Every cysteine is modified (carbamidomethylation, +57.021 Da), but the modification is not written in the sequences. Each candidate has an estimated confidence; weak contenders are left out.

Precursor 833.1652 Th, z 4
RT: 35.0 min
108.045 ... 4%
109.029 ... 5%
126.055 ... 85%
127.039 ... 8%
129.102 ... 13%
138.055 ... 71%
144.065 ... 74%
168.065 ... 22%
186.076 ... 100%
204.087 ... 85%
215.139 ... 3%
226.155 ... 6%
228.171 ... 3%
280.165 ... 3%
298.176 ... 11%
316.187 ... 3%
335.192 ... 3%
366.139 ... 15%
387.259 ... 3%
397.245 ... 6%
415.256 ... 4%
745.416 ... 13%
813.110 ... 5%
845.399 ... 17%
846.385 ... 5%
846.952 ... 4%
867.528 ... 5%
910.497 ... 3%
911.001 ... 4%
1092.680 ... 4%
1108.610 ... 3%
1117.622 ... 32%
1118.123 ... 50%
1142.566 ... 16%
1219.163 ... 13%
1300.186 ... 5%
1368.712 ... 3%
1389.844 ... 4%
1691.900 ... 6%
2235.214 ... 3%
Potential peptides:
* ITTVKPINPKPSLPPNSDTSK and O-linked sugar of composition HexNAc3Hex3 (+1095.397 Da), position not fixed by the fragments [fairly confident, 90%]
Neutral mass: 3328.632 Da
Interpreted peaks: y(1)-H2O 129.102; HexNAc fragment oxonium 138.055; HexNAc fragment oxonium 144.065; HexNAc-2H2O oxonium 168.065; HexNAc-H2O oxonium 186.076; HexNAc oxonium 204.087; b(2) 215.139; int KP 226.155; int VK 228.171; b(3)-H2O 298.176; b(3) 316.187; y(3) 335.192; HexHexNAc oxonium 366.139; a(4) 387.259; b(11)+++ 397.245; b(4) 415.256; Y0+++ 745.416; Y1+++ 813.110; y(8) 845.399; b(8) 867.528; y(17)++ 910.497; y(17)++ M+1 911.001; b(10) 1092.680; Y0++ 1117.622; Y0++ M+1 1118.123; y(11) 1142.566; Y1++ 1219.163; b(13) 1389.844; y(16) 1691.900

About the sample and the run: The biological source of the sample is Equus caballus. The sample: material: synovial fluid; extract: ProteoMiner depleted. Proteolytic enzyme: trypsin. Spectra from Q Exactive.